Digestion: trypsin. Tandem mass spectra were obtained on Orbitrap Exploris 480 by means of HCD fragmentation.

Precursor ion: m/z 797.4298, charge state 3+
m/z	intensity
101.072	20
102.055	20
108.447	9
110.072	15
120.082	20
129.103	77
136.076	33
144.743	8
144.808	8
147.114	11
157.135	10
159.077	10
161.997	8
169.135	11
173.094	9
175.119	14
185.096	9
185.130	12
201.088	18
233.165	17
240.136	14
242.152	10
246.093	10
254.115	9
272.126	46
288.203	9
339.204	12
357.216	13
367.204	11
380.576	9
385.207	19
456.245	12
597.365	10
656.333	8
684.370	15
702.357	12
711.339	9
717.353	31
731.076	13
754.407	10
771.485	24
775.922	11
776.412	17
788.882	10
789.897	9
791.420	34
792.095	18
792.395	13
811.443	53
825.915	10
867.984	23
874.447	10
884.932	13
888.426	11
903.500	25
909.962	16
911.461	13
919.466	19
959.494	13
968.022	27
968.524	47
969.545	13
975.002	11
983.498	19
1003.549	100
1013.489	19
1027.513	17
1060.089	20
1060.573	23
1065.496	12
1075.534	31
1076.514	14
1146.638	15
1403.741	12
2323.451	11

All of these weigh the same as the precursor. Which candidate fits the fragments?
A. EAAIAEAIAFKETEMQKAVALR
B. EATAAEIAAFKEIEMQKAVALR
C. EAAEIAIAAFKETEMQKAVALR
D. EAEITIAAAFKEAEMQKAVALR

Option A. Matched b and y ions: 15 for A, 3 for B, 10 for C and 3 for D.

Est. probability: 99%
Explained peaks: imm. Q = 101.072; a1 = 102.055; imm. F = 120.082; a2 = 173.094; y1 = 175.119; b2 = 201.088; internal AVA = 242.152; b3-H2O = 254.115; b3 = 272.126; y2 = 288.203; a4 = 357.216; b4-H2O = 367.204; b4 = 385.207; b5 = 456.245; b7 = 656.333; y13++ = 775.922; prec-H2O+++ = 791.420; y14++ = 811.443; y15++ = 867.984; y16++ = 903.500; y17-NH3++ = 959.494; y17++ = 968.022; y17++ isotope = 968.524; y18++ = 1003.549; y19++ = 1060.089; y10 = 1146.638